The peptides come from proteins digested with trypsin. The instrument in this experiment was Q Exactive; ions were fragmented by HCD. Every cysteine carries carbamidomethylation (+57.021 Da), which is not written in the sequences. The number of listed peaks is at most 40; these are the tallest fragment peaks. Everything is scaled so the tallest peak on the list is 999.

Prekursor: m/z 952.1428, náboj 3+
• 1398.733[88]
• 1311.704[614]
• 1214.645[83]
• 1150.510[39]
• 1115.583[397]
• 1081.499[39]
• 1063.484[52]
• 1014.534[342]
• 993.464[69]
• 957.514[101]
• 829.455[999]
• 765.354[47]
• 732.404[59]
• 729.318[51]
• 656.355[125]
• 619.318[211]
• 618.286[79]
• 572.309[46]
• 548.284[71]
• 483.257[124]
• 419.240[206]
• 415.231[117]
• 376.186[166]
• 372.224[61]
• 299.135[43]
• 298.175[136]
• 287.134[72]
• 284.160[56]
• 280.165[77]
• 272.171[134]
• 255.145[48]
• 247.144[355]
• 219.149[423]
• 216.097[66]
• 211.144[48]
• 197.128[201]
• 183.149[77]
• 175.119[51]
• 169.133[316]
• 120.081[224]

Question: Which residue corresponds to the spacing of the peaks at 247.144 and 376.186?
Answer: The spacing of 129.042 matches glutamate (E), whose residue mass is 129.043.

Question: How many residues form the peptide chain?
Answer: 26 amino acid residues.

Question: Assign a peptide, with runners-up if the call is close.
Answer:
1) FVEPVSGNYFTNTSPVTGQPIAEFPR	99%

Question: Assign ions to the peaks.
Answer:
120.081,imm. F
169.133,internal PV-CO
175.119,y1
183.149,internal PI-CO
197.128,internal PV
211.144,internal PI
216.097,internal TN
219.149,a2
247.144,b2
255.145,y2-NH3
272.171,y2
280.165,internal PVT-H2O
284.160,internal PVS
287.134,internal TGQ
298.175,internal PVT
376.186,b3
415.231,y7(2+)
419.240,y3
483.257,internal PVTGQ
548.284,y4
572.309,b5
618.286,internal PVSGNY
619.318,y5
656.355,y12(2+)
732.404,y6
829.455,y7
957.514,y8
993.464,b9
1014.534,y9
1115.583,y10
1214.645,y11
1311.704,y12
1398.733,y13